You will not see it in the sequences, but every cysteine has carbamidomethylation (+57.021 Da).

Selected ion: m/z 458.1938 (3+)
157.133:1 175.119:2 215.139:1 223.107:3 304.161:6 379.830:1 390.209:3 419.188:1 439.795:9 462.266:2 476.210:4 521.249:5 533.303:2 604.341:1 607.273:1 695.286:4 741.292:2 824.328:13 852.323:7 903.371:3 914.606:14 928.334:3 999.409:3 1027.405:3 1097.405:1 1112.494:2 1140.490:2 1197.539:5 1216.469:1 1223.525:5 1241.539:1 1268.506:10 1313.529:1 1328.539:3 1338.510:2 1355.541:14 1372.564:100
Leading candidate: NFYFLEMNTR plus a calcium ion in place of two protons (+37.947 Da), site not determined (low)
Fragment matches: 175.12 (y1) | 390.21 (y3) | 521.25 (y4) | 852.32 (b6) | 1097.41 (b8) | 824.33 (a6) | 1372.56 (precursor)

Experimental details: Sample species: Homo sapiens. The sample: strain: Jurkat T cells with Raji B cells; material: cell lysate; extract: Strep-Tactin affinity purification of PD-1 complexes. Peptides were produced with trypsin as the protease. Measured on Orbitrap Fusion Lumos. Fragment peaks have been charge-reduced to 1+ wherever their charge could be determined.